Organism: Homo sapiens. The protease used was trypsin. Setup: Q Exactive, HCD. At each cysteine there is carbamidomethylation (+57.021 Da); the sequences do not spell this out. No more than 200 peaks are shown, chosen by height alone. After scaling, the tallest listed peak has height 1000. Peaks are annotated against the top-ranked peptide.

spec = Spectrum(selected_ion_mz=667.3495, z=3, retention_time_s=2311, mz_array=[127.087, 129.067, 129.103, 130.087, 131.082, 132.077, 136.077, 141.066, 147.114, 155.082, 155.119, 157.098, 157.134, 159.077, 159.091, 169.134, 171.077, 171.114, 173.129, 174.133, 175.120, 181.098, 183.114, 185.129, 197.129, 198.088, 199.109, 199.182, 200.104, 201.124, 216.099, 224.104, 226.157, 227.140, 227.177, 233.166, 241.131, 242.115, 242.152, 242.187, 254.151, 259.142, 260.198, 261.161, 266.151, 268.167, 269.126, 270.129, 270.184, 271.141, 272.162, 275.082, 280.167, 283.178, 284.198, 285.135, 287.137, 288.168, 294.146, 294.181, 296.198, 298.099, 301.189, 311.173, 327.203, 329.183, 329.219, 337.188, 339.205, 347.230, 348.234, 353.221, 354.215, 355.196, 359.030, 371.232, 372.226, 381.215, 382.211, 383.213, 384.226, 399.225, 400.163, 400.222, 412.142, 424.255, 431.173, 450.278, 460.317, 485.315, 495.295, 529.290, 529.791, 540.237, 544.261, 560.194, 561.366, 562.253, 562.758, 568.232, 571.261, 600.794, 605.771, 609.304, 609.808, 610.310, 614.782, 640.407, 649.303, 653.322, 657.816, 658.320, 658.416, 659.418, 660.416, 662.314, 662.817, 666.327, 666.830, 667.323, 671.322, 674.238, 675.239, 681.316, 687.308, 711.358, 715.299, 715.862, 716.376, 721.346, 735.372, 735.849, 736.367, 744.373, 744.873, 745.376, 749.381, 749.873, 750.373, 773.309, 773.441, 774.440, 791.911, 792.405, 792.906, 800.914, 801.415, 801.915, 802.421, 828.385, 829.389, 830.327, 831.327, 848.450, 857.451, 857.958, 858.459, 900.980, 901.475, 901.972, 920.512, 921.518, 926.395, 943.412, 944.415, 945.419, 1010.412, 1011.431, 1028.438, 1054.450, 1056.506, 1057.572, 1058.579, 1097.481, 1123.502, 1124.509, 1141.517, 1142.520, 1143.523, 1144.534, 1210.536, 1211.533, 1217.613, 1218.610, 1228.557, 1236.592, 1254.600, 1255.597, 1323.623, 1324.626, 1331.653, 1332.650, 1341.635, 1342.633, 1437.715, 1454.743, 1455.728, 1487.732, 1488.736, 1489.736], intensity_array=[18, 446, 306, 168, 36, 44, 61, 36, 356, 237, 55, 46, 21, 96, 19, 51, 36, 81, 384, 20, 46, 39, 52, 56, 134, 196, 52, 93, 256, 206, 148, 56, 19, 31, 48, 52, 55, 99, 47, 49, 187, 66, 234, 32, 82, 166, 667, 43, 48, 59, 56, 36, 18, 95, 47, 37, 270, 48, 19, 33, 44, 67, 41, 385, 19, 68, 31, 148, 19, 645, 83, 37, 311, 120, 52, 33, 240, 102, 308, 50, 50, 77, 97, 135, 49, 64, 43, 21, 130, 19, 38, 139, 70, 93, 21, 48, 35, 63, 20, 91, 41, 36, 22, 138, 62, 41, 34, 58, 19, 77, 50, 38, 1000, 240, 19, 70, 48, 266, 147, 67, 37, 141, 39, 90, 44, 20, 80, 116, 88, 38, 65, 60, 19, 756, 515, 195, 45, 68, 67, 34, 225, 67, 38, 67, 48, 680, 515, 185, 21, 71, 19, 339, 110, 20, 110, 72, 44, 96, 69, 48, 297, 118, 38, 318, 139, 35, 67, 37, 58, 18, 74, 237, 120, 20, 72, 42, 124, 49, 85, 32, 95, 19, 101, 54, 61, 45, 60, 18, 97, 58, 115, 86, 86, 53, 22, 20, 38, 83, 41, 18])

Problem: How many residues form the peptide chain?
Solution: The peptide has 19 residues.

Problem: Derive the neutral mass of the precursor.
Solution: With 1.00728 as the proton mass, (m/z − 1.00728) × 3 = 1999.027 Da.

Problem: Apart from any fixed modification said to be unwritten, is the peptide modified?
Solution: The answer is no.

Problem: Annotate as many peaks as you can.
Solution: 147.114 y1; 260.198 y2; 347.230 y3; 460.317 y4; 561.366 y5; 658.416 y6; 773.441 y7; 920.512 y8; 1057.572 y9; 529.290 y9 2+; 1217.613 y10; 609.304 y10 2+; 1331.653 y11; 715.862 y12 2+; 1487.732 y13; 744.373 y13 2+; 800.914 y14 2+; 857.451 y15 2+; 900.980 y16 2+; 129.067 b2; 200.104 b3; 287.137 b4; 400.222 b5; 129.103 y1-H2O; 130.087 y1-NH3; 242.187 y2-H2O; 329.219 y3-H2O; 640.407 y6-H2O; 600.794 y10-NH3 2+; 657.816 y11-NH3 2+; 735.372 y13-H2O 2+; 791.911 y14-H2O 2+; 792.405 y14-NH3 2+; 848.450 y15-H2O 2+; 269.126 b4-H2O; 382.211 b5-H2O; 495.295 b6-H2O; 259.142 a4; 372.226 a5; 131.082 internal-AS-CO; 141.066 internal-AS-H2O; 157.098 internal-GV; 159.077 internal-AS; 171.114 internal-IG; 173.129 internal-SI-CO; 181.098 internal-PT-H2O; 183.114 internal-SI-H2O; 198.088 internal-GAS-H2O; 199.109 internal-PT; 199.182 internal-II-CO; 201.124 internal-SI; 216.099 internal-GAS; 227.177 internal-II; 254.151 internal-ASI-H2O; 270.184 internal-IGV; 271.141 internal-GVN; 272.162 internal-ASI; 275.082 internal-NC; 284.198 internal-IIG; 285.135 internal-HF; 298.099 internal-CH; 329.183 internal-GASI; 371.232 internal-SIIG; 384.226 internal-IGVN; 399.225 internal-PTIS; 400.163 internal-HFD; 412.142 internal-NCH; 431.173 internal-GVNC; 560.194 internal-CHFD; 174.133 internal-SI-CO iso1; 270.129 b4-H2O iso1; 348.234 y3 iso1; 383.213 b5-H2O iso1; 529.791 y9 2+ iso1; 609.808 y10 2+ iso1; 610.310 y10 2+ iso2; 658.320 y11-NH3 2+ iso1; 659.418 y6 iso1; 660.416 y6 iso2; 744.873 y13 2+ iso1; 745.376 y13 2+ iso2; 774.440 y7 iso1; 792.906 y14-NH3 2+ iso1; 801.415 y14 2+ iso1; 801.915 y14 2+ iso2; 802.421 y14 2+ iso3; 857.958 y15 2+ iso1; 858.459 y15 2+ iso2; 901.475 y16 2+ iso1; 901.972 y16 2+ iso2; 921.518 y8 iso1; 1058.579 y9 iso1; 1218.610 y10 iso1; 1332.650 y11 iso1; 1488.736 y13 iso1; 1489.736 y13 iso2

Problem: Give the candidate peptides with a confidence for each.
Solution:
#1 AGASIIGVNCHFDPTISLK, firm, 99%